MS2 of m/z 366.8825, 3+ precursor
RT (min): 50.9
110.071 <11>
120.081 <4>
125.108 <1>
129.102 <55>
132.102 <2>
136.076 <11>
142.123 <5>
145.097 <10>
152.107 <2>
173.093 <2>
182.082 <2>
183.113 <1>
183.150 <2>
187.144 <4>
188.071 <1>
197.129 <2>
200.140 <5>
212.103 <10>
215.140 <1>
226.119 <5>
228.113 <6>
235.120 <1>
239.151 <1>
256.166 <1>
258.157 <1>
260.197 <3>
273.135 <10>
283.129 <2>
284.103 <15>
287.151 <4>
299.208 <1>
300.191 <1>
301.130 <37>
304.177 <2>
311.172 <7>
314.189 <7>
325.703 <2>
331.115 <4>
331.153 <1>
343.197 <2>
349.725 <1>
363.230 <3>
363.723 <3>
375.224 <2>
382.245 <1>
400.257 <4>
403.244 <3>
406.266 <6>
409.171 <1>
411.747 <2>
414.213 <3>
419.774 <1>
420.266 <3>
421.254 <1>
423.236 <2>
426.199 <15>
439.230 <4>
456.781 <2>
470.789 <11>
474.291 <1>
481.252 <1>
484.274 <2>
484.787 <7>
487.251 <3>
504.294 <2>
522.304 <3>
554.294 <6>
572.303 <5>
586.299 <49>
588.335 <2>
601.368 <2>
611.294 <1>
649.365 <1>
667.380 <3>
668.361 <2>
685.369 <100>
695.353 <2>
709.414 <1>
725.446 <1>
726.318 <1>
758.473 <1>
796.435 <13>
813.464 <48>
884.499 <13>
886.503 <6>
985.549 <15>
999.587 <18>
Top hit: LTAKVFRTY (99%)
Mods: none | Monoisotopic mass: 1097.6233 Da | Error: +2.1 ppm | Bond coverage: 8 of 8 | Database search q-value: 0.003 | Neutral mass: 1097.626 Da
Fragment annotation:
182.08	y1
283.13	y2
439.23	y3
586.30	y4
685.37	y5
813.46	y6
884.50	y7
985.55	y8
215.14	b2
796.44	y6-NH3
484.27	y8-H2O++
197.13	b2-H2O
187.14	a2
145.10	internal-TA-CO
173.09	internal-TA
200.14	internal-AK
258.16	internal-RT
299.21	internal-AKV
304.18	internal-FR
400.26	internal-TAKV
403.24	internal-VFR
504.29	internal-VFRT
120.08	F immonium
136.08	Y immonium
Probable co-eluting peptide: IYHPNVDKL (3+, m/z 366.87): y1 132.10, y2 260.20, y3 375.22, b3 414.21, y4 474.29, y5 588.34

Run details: Material from Homo sapiens was analysed. Experimental condition: material: primary tumor tissue (colon); clinical group: colorectal adenocarcinoma; extract: HLA class I peptides (W6/32 immunoprecipitation). Protease: none. Note that the instrument was Orbitrap Ascend.